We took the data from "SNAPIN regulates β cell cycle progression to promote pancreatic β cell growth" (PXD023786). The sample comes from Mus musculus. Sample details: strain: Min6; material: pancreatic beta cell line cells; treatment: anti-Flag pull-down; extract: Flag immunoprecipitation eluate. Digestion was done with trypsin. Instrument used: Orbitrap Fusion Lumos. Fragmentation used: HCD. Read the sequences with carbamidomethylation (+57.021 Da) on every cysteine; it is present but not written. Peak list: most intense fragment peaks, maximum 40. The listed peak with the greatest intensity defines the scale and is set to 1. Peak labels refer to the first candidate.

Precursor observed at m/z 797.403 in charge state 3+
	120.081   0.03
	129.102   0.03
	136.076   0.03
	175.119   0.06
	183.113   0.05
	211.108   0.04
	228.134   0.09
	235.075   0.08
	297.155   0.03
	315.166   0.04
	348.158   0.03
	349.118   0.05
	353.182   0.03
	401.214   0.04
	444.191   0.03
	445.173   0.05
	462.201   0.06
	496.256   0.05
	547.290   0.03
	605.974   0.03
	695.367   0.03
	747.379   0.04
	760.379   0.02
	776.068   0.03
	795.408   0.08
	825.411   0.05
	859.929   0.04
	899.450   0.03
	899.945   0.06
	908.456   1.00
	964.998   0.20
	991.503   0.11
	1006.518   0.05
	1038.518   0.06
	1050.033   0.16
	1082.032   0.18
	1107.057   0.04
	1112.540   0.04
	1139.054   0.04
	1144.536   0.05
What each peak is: 175.119 -> y(1) +R, 401.214 -> y(3) +PE, 747.379 -> y(6) +SMK, 991.503 -> y(8) +PF, 496.256 -> y(8)^2, 695.367 -> y(11)^2 +RLE, 795.408 -> y(13)^2 +AE, 859.929 -> y(14)^2 +E, 908.456 -> y(15)^2 +P, 964.998 -> y(16)^2 +L, 1038.518 -> y(17)^2 +M[+15.9949], 1082.032 -> y(18)^2 +S, 1139.054 -> y(19)^2 +N, 228.134 -> b(2) +LN, 315.166 -> b(3) +S, 462.201 -> b(4) +M[+15.9949], 899.450 -> y(15)-18^2, 899.945 -> y(15)-17^2, 1006.518 -> y(17)-64^2, 1050.033 -> y(18)-64^2, 1107.057 -> y(19)-64^2, 211.108 -> b(2)-17, 297.155 -> b(3)-18, 444.191 -> b(4)-18, 445.173 -> b(4)-17, 776.068 -> parent-64^3, 235.075 -> int(SM[+15.9949]), 348.158 -> int(SM[+15.9949]L), 349.118 -> int(NSM[+15.9949]), 120.081 -> immonium F
Candidates, best first:
#1 LNSM[+15.9949]LPEAERLEPFSMKPER, 99%
Mods: oxidation on M4; Molecular formula: C103H168N28O33S2; Monoisotopic mass: 2389.1770 Da; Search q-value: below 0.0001; Source protein: BLOC-1-related complex subunit 5 (Borcs5, Q9D920); Position in protein: 173-192